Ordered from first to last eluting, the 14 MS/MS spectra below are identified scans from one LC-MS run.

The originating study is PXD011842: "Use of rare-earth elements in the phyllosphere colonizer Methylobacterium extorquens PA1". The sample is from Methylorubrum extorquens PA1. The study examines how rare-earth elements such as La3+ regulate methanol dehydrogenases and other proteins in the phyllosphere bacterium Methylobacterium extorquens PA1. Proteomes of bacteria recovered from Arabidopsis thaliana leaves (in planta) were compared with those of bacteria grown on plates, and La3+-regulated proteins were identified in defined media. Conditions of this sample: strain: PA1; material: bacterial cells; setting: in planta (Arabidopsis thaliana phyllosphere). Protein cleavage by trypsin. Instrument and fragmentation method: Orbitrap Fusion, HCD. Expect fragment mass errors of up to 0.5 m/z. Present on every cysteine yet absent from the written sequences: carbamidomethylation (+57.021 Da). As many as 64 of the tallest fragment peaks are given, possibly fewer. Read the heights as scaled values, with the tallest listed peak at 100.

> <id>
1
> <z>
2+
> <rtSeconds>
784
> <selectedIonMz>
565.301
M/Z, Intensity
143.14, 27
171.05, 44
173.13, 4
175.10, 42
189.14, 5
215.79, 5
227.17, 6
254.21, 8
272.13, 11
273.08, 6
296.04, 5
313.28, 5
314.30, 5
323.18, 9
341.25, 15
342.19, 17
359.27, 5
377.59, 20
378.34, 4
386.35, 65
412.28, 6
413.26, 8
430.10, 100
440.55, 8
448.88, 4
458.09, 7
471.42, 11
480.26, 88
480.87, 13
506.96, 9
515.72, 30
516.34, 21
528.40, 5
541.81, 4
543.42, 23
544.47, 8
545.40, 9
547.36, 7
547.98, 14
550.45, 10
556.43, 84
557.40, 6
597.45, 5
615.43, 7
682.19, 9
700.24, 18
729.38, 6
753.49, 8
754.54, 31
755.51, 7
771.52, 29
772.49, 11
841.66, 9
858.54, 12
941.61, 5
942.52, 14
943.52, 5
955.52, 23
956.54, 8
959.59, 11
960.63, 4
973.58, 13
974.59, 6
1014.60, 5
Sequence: VATSPEDVRR (prob. 99%)
Molecular formula: C46H80N16O17 | Calculated monoisotopic mass: 1128.5887 Da | Share of listed intensity explained: 71% | Residues whose order the peaks leave open: P5-E6, V8-R9
Peak annotations: a(2) 143.14; b(2) 171.05; y(1) 175.10; b(3)-H2O 254.21; b(3) 272.13; y(2)-H2O 313.28; b(4)-H2O 341.25; b(4) 359.27; y(6)^2 386.35; y(3)-H2O 412.28; y(3)-NH3 413.26; y(3) or y(7)^2 430.10; y(8)-H2O^2 471.42; y(8)^2 480.26; y(9)-H2O^2 506.96; y(9)^2 515.72; y(4)-NH3 528.40; y(4) 545.40; parent-H2O^2 556.43; b(7)-H2O 682.19; b(7) 700.24; y(6)-H2O 753.49; y(6) 771.52; y(6)+i 772.49; y(7) 858.54; y(8)-H2O 941.61; y(8)-NH3 942.52; y(8)-NH3+i 943.52; b(9) 955.52; b(9)+i 956.54; y(8) 959.59; y(8)+i 960.63

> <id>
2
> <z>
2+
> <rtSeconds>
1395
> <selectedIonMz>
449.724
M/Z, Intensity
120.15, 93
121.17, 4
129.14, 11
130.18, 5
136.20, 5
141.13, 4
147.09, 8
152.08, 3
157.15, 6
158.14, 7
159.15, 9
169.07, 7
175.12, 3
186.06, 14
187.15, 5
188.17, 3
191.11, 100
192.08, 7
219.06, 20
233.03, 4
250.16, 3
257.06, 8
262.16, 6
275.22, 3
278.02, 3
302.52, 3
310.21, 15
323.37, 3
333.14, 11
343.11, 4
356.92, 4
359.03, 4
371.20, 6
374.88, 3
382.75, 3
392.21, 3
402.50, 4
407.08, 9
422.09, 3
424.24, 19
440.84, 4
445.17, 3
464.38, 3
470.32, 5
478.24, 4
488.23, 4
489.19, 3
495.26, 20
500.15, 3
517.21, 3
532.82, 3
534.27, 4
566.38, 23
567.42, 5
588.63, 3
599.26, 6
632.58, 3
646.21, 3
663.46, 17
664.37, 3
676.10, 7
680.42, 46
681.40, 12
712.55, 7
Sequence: AFNAANYK (prob. 99%)
Molecular formula: C41H59N11O12 | Calculated monoisotopic mass: 897.4345 Da | Share of listed intensity explained: 62% | Residues whose order the peaks leave open: A1-F2
Peak annotations: immonium F 120.15; y(1)-H2O 129.14; y(1) 147.09; a(2) 191.11; b(2) 219.06; y(2) 310.21; b(3) 333.14; y(3) 424.24; y(4)-NH3 478.24; y(4) 495.26; y(5) 566.38; y(5)+i 567.42; y(6) 680.42; y(6)+i 681.40

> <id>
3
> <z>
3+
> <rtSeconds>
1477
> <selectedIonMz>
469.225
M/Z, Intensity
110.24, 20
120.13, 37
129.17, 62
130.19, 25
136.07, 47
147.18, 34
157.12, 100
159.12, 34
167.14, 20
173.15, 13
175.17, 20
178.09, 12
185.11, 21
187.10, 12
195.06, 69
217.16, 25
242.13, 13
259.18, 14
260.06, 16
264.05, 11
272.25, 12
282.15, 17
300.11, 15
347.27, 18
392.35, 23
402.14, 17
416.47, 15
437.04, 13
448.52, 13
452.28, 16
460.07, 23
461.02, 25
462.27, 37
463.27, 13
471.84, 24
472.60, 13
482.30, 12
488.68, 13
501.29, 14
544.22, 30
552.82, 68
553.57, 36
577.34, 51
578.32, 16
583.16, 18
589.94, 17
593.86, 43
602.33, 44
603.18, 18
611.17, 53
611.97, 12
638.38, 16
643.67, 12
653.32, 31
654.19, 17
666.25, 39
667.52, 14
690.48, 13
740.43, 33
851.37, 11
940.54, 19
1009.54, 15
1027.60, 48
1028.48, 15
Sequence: AIGHSAEYDDSLK (prob. 99%)
Molecular formula: C60H92N16O23 | Calculated monoisotopic mass: 1404.6521 Da | Share of listed intensity explained: 43% | Residues whose order the peaks leave open: A1-I2, A6-E7, S11-L12
Peak annotations: immonium H 110.24; y(1)-H2O 129.17; immonium Y 136.07; y(1) 147.18; a(2) 157.12; b(2)-H2O 167.14; b(2) 185.11; b(3) 242.13; y(3) 347.27; y(4) 462.27; y(4)+i 463.27; y(5) 577.34; y(5)+i 578.32; y(10)^2 583.16; y(11)^2 611.17; b(7) 666.25; y(6) 740.43; y(8) 940.54; y(9)-H2O 1009.54; y(9) 1027.60; y(9)+i 1028.48

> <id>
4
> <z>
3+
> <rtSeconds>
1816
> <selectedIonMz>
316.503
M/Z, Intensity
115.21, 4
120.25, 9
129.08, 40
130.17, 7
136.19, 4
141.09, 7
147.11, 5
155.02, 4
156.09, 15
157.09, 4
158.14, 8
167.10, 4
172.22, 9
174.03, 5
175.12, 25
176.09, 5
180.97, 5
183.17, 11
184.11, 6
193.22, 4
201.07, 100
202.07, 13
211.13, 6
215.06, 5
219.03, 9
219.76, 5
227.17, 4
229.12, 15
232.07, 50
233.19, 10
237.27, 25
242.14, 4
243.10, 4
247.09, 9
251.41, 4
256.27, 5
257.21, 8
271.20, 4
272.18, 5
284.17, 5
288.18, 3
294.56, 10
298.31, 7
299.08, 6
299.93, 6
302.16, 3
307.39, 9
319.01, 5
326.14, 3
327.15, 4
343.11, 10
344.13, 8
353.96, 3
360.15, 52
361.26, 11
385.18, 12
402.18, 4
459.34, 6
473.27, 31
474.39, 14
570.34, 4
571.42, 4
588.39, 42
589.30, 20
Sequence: MDIDLKGR (prob. 90%)
Molecular formula: C39H70N12O13S | Calculated monoisotopic mass: 946.4906 Da | Share of listed intensity explained: 39% | Residues whose order the peaks leave open: M1-D2, L5-K6
Peak annotations: y(1)-NH3 158.14; y(1) 175.12; a(2) 219.03; y(2) 232.07; y(4)^2 237.27; b(2) 247.09; b(5)^2 or y(5)^2 294.56; b(3) or y(3) 360.15; y(4) 473.27; y(4)+i 474.39; y(5) 588.39; y(5)+i 589.30

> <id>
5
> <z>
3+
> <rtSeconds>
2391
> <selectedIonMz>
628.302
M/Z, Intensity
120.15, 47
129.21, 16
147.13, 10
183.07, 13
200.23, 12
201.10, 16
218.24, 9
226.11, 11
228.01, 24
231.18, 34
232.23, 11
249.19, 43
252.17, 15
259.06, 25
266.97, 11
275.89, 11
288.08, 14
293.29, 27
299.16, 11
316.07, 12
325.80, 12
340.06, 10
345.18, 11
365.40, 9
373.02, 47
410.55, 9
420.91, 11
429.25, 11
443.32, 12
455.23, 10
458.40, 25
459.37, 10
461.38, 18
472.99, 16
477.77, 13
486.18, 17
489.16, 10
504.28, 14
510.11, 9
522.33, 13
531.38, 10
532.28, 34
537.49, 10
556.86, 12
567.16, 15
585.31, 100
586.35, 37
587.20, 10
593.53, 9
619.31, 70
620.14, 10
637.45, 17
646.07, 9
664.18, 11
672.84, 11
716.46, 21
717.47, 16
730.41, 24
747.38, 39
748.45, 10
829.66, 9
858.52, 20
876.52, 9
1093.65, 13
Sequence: EFGGLAQSAFQQSAENAK (prob. 90%)
Molecular formula: C81H123N23O29 | Calculated monoisotopic mass: 1881.8857 Da | Share of listed intensity explained: 45% | Residues whose order the peaks leave open: E1-L5, A6-S8, A9-Q11, E15-N16
Peak annotations: immonium F 120.15; y(1)-H2O 129.21; y(1) 147.13; y(2)-H2O 200.23; y(2)-NH3 201.10; y(2) 218.24; y(4)^2 231.18; a(2) 249.19; b(2)-H2O 259.06; b(3)-H2O 316.07; b(4)-H2O 373.02; y(4)-H2O 443.32; y(4) 461.38; b(5)-H2O 486.18; b(5) 504.28; y(5) 532.28; y(6) 619.31; y(6)+i 620.14; y(7)-NH3 730.41; y(7) 747.38; y(7)+i 748.45; y(10) 1093.65

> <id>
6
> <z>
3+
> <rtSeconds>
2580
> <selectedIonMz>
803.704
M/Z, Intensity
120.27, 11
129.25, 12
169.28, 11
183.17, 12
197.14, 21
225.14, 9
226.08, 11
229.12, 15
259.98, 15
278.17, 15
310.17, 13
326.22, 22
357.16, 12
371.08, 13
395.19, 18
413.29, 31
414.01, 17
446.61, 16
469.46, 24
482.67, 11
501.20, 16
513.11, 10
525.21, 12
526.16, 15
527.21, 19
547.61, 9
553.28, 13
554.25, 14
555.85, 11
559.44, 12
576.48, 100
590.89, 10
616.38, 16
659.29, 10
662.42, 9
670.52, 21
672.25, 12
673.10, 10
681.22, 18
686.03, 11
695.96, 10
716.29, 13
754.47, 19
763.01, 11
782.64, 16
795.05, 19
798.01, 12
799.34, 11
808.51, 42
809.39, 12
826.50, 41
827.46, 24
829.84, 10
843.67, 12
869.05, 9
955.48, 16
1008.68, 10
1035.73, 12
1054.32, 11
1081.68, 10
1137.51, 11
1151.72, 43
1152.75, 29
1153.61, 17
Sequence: MQSSGNSAGVEPIPVEPACAHDR (prob. 90%)
Molecular formula: C98H157N31O36S2 | Calculated monoisotopic mass: 2408.0849 Da | Share of listed intensity explained: 31% | Residues whose order the peaks leave open: M1-I13, P14-V15, P17-R23
Peak annotations: y(7)^2 414.01; y(10)^2 576.48; parent-H2O^3 798.01; y(7)-H2O 808.51; y(7)-H2O+i 809.39; y(7) 826.50; y(7)+i 827.46; y(8) 955.48; y(10) 1151.72; y(10)+i 1152.75

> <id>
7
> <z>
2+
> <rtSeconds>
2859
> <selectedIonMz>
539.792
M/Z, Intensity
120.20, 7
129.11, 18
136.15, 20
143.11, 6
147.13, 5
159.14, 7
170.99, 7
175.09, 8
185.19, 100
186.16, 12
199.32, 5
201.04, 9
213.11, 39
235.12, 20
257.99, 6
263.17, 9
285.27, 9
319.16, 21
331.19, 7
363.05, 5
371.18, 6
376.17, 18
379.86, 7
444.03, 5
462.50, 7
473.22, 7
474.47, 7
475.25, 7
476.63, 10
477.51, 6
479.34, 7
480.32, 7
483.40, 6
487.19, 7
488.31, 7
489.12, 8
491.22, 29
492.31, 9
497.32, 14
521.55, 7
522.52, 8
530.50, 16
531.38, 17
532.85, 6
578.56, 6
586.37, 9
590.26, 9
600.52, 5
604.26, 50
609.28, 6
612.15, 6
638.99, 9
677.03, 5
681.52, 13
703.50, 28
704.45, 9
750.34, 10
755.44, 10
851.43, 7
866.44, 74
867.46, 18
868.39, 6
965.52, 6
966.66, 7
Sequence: IVYVLGDGDK (prob. 99%)
Molecular formula: C49H79N11O16 | Calculated monoisotopic mass: 1077.5706 Da | Share of listed intensity explained: 55% | Residues whose order the peaks leave open: G6-D7, G8-D9
Peak annotations: y(1)-H2O 129.11; immonium Y 136.15; y(1) 147.13; a(2) 185.19; b(2) 213.11; y(3) 319.16; b(3) 376.17; y(5)-H2O 473.22; y(9)^2 483.40; y(5) 491.22; y(5)+i 492.31; y(6)-H2O 586.37; y(6) 604.26; y(7) 703.50; y(7)+i 704.45; y(8) 866.44; y(8)+i 867.46; y(9) 965.52

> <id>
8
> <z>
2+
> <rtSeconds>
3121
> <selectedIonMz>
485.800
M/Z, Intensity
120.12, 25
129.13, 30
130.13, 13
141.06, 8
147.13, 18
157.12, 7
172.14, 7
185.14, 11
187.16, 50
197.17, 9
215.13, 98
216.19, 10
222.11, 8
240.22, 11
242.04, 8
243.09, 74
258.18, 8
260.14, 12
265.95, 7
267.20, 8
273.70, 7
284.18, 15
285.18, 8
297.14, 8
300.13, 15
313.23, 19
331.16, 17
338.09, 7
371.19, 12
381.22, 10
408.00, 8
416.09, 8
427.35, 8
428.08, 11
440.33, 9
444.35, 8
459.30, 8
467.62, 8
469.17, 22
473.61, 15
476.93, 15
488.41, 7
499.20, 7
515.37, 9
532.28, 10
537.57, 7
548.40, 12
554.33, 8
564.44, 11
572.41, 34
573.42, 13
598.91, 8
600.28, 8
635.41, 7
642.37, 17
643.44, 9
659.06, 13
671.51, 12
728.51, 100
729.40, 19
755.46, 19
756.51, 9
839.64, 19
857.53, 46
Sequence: IEGVGAIALK (prob. 99%)
Molecular formula: C44H79N11O13 | Calculated monoisotopic mass: 969.5859 Da | Share of listed intensity explained: 55% | Residues whose order the peaks leave open: none
Peak annotations: y(1)-H2O 129.13; y(1) 147.13; a(2) 215.13; b(2) 243.09; y(5)^2 258.18; y(2) 260.14; b(3) 300.13; y(3)-H2O 313.23; y(3) 331.16; a(4) 371.19; b(4)-H2O 381.22; y(4)-NH3 427.35; y(4) 444.35; parent-H2O^2 476.93; y(5) 515.37; y(6)-H2O 554.33; y(6) 572.41; y(6)+i 573.42; y(7) 671.51; y(8) 728.51; y(8)+i 729.40; y(9) 857.53

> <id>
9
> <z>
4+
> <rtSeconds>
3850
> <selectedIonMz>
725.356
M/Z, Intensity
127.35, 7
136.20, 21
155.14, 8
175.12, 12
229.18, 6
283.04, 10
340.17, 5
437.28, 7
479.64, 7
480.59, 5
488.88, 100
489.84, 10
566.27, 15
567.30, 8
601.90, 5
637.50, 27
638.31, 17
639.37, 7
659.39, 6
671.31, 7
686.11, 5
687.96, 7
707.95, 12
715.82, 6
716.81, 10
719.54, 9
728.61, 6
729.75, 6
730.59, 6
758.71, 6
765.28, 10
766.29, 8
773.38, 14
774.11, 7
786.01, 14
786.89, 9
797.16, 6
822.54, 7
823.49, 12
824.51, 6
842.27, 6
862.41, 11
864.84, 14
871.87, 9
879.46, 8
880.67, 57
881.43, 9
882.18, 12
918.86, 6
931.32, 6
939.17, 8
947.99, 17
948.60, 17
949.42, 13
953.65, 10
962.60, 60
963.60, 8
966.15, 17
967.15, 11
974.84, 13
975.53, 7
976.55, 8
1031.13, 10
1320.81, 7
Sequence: VFGHGTAGLFGYSHLTGGYPGGQAEYVR (prob. 90%)
Molecular formula: C133H188N36O38 | Calculated monoisotopic mass: 2897.3885 Da | Share of listed intensity explained: 40% | Residues whose order the peaks leave open: V1-H14, Y26-V27
Peak annotations: immonium Y 136.20; y(1) 175.12; b(2)-H2O 229.18; y(3) 437.28; y(9)^2 488.88; y(4) 566.27; y(5) 637.50; b(14)^2 716.81; y(6) 765.28; b(15)^2 773.38; b(16)^2 823.49; y(8)-NH3 862.41; y(8) 879.46; b(18)^2 880.67; y(9) 976.55

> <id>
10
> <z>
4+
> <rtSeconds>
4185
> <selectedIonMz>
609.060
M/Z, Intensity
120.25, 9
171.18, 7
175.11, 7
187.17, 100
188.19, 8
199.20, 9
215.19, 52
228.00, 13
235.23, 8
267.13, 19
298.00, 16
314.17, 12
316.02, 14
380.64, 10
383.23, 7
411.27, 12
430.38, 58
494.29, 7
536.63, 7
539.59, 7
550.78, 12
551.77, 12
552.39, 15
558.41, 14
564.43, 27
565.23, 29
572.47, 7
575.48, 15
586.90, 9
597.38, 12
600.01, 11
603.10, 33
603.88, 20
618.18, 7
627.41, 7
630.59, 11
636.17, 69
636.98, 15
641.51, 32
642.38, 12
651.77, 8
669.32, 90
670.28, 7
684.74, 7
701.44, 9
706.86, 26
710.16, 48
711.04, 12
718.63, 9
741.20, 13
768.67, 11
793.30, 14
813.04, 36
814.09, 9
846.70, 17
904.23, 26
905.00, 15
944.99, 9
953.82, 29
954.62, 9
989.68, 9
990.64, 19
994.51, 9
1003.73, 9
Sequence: DVTLVVDGTDHPIPDVGEGWRR (prob. 99%)
Molecular formula: C106H165N31O35 | Calculated monoisotopic mass: 2432.2084 Da | Share of listed intensity explained: 53% | Residues whose order the peaks leave open: D1-V2, G8-D10, P12-I13, P14-D15, V16-R21
Peak annotations: y(1) 175.11; a(2) 187.17; b(2) 215.19; y(2)-NH3 or b(6)^2 314.17; b(3) 316.02; b(4)-H2O 411.27; y(7)^2 430.38; y(9)^2 536.63; y(16)^3 603.10; b(6) 627.41; y(17)^3 636.17; y(11)^2 641.51; y(18)^3 669.32; y(19)^3 706.86; y(12)^2 710.16; y(15)^2 846.70; y(16)^2 904.23; y(17)^2 953.82

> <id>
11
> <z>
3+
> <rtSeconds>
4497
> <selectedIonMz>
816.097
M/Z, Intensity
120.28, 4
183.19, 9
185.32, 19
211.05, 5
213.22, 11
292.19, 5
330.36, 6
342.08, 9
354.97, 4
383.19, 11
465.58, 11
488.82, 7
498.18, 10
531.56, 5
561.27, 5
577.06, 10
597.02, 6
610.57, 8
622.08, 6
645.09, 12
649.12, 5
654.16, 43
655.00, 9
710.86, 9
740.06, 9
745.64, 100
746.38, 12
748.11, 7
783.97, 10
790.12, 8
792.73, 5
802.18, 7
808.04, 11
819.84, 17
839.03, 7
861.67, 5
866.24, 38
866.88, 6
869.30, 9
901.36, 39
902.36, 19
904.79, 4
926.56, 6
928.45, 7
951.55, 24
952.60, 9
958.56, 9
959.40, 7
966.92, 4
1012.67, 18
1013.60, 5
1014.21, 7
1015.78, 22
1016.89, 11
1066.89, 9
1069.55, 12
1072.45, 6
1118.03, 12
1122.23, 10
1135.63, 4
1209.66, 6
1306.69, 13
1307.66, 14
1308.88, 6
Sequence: VLPLGDDVAFIPGHGPTGTLGQER (prob. 99%)
Molecular formula: C109H172N30O34 | Calculated monoisotopic mass: 2445.2652 Da | Share of listed intensity explained: 36% | Residues whose order the peaks leave open: V1-L2, P3-L4, G5-D6, T17-Q22, E23-R24
Peak annotations: immonium F 120.28; a(2) 185.32; b(2) 213.22; b(3)-H2O 292.19; y(11)^2 577.06; b(12)-H2O^2 610.57; y(13)-H2O^2 645.09; y(13)^2 654.16; y(14)^2 710.86; y(15)^2 783.97; y(16)^2 819.84; y(8) 861.67; y(17)^2 869.30; y(18)^2 926.56; y(9) 958.56; y(9)+i 959.40; y(20)^2 1012.67; y(10) 1015.78; y(10)+i 1016.89; b(22)^2 1072.45; y(22)^2 1118.03; y(11)-NH3 1135.63; y(12) 1209.66; y(13) 1306.69

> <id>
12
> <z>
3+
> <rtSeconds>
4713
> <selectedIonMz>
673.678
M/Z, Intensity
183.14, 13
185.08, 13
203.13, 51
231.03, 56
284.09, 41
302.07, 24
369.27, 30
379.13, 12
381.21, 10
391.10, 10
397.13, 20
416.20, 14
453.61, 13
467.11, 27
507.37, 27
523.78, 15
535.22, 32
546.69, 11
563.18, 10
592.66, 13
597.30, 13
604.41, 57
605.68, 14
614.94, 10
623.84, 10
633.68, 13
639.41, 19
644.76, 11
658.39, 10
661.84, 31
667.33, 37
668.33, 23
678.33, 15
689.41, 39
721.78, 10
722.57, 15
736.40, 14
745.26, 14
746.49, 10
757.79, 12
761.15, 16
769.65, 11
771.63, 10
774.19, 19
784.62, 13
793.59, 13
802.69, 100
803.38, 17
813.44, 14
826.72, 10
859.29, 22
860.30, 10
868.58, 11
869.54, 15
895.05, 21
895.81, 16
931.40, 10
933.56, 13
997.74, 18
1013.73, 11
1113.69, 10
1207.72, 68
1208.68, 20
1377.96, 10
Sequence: TEANPEGLPIEVFDGFRK (prob. 99%)
Molecular formula: C91H139N23O29 | Calculated monoisotopic mass: 2018.0109 Da | Share of listed intensity explained: 47% | Residues whose order the peaks leave open: T1-E2, P5-E6, G7-L8, P9-I10, F13-D14, G15-K18
Peak annotations: a(2) 203.13; b(2) 231.03; b(3)-H2O 284.09; b(3) 302.07; b(4) 416.20; y(4) 507.37; y(16)^3 597.30; y(10)^2 604.41; y(12)^2 689.41; y(6) 769.65; y(14)^2 802.69; b(16)^2 or y(15)^2 859.29; y(7) 868.58; y(16)^2 895.05; y(8) 997.74; y(10) 1207.72; y(10)+i 1208.68; y(12) 1377.96

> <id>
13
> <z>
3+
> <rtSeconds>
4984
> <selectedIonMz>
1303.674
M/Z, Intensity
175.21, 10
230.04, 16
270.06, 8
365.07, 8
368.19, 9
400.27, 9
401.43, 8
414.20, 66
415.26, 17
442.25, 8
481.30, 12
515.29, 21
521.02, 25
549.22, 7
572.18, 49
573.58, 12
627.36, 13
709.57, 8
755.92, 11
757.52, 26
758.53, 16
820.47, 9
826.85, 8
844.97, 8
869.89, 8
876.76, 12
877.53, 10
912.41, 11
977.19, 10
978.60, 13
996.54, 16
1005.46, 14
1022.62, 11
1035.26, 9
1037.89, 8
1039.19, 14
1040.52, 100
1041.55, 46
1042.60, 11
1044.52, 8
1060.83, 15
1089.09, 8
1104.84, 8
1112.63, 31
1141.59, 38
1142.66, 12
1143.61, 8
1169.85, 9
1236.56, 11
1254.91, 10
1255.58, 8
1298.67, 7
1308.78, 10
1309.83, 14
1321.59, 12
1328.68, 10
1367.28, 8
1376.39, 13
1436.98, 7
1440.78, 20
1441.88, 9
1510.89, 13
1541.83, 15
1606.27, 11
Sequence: TQGLVVQTREPVTLDGGAEGVLFTGELTPADGQGTPAAR (prob. 90%)
Molecular formula: C168H274N48O59 | Calculated monoisotopic mass: 3907.9916 Da | Share of listed intensity explained: 66% | Residues whose order the peaks leave open: T1-Q2, G3-L4, Q7-E10, P11-V12, T13-G17, E19-G20, V21-L22, F23-T24, G25-E26, P29-D31, G32-Q33, P36-A38
Peak annotations: y(1) 175.21; b(2) 230.04; b(3)-NH3 270.06; b(4) 400.27; y(4) 414.20; y(4)+i 415.26; b(5)-H2O 481.30; y(5) 515.29; y(11)^2 521.02; y(6) 572.18; b(7)-NH3 709.57; y(8) 757.52; y(8)+i 758.53; y(17)^2 844.97; b(17)^2 876.76; b(20)^2 1005.46; y(21)-H2O^2 1035.26; y(11) 1040.52; y(11)+i 1041.55; y(21)^2 1044.52; y(33)^3 1104.84; b(10) 1112.63; y(12) 1141.59; y(12)+i 1142.66; y(13)-H2O 1236.56; b(25)-H2O^2 or y(13) 1254.91; b(12) 1308.78; b(26)^2 1328.68; y(15) 1440.78; y(15)+i 1441.88; y(16) or y(31)^2 1541.83

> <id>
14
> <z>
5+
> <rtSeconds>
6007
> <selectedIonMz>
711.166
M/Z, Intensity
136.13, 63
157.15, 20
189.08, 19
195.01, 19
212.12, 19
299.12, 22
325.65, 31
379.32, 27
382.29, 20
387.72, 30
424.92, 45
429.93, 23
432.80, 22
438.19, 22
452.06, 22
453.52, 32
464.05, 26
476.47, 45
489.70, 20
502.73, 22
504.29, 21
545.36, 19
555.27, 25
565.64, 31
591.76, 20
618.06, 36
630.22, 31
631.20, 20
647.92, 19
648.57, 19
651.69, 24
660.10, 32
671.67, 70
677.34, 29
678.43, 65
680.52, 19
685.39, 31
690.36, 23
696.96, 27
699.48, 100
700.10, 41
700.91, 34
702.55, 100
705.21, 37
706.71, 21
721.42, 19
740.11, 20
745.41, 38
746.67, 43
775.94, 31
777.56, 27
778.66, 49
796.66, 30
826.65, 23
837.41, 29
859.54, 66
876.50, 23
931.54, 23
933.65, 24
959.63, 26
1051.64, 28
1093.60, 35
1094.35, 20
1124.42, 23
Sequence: GHEGSPLVVGNIMYVHTPFPNIVYALDLDQGAK (prob. 90%)
Molecular formula: C162H247N41O47S | Calculated monoisotopic mass: 3550.7919 Da | Share of listed intensity explained: 19% | Residues whose order the peaks leave open: G1-L7, N11-Y14, V15-H16, T17-N21, I22-V23, Y24-A25, L26-K33
Peak annotations: immonium Y 136.13; b(7) 678.43; y(19)^3 700.10; b(8) or b(15)^2 777.56; y(8) 859.54; b(9) 876.50; y(17)^2 931.54; b(10) 933.65; y(10) 1093.60; b(21)^2 1124.42